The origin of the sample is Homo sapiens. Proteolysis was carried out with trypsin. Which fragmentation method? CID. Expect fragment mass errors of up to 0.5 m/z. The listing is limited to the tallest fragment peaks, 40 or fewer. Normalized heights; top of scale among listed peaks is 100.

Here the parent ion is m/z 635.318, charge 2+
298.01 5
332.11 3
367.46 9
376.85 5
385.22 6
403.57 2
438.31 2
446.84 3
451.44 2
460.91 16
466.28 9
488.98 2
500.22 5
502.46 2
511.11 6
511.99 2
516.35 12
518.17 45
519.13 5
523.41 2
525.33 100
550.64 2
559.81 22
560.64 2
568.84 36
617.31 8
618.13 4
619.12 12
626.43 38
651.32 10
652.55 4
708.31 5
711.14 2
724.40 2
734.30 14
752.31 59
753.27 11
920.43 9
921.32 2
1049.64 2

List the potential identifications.
* [+229.1629]-HVGQTPAESD: 99%

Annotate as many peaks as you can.
518.17 [y5] | 619.12 [y6] | 466.28 [b2] | 651.32 [b4] | 752.31 [b5] | 920.43 [b7] | 460.91 [b7^2] | 1049.64 [b8] | 525.33 [b8^2] | 568.84 [b9^2] | 332.11 [y3-H2O] | 500.22 [y5-H2O] | 734.30 [b5-H2O] | 516.35 [b8-H2O^2] | 559.81 [b9-H2O^2] | 438.31 [a2] | 724.40 [a5] | 626.43 [prec-H2O^2] | 519.13 [y5 M+1] | 753.27 [b5 M+1] | 921.32 [b7 M+1]